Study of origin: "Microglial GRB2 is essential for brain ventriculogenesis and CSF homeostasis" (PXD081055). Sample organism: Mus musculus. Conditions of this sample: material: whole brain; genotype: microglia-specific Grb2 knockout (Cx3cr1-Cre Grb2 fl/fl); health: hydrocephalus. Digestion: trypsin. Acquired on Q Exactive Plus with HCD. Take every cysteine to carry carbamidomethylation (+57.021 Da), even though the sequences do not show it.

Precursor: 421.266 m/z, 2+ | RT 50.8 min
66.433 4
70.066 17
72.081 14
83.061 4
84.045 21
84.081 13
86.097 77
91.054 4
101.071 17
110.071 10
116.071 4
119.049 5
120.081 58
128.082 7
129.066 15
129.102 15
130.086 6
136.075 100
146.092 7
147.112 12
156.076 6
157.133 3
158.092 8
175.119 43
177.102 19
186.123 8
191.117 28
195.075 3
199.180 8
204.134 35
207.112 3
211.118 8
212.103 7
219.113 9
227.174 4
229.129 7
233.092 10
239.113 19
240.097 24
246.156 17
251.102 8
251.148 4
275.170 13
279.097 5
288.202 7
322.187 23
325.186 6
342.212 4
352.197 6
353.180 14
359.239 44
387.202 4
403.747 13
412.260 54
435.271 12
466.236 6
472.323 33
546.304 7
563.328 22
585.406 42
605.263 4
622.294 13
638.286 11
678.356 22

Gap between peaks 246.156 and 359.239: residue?
Gap: 113.083 | Match: leucine or isoleucine (L/I) | Residue mass: 113.084

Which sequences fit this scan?
QQLILAR
Est. probability: 99%

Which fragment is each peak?
Imm-L/I = 86.097; prec-H2O++ = 412.260; y3 = 359.239; y1 = 175.119; y5 = 585.406; y4 = 472.323; b2-NH3 = 240.097; Imm-Q-NH3 = 84.045; b2-H2O = 239.113; a1 = 101.071; y2 = 246.156; b3-NH3 = 353.180; y1-NH3 = 158.092; a2 = 229.129; b3-H2O = 352.197; a3 = 342.212

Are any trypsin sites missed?
Zero.

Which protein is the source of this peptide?
26S proteasome non-ATPase regulatory subunit 8 (Psmd8, Q9CX56), residues 142 to 148.

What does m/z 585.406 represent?
The ion y5 gives the peak at m/z 585.406; it corresponds to the last 5 residues (LILAR), charge 1+.

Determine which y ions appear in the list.
y1, y2, y3, y4 and y5.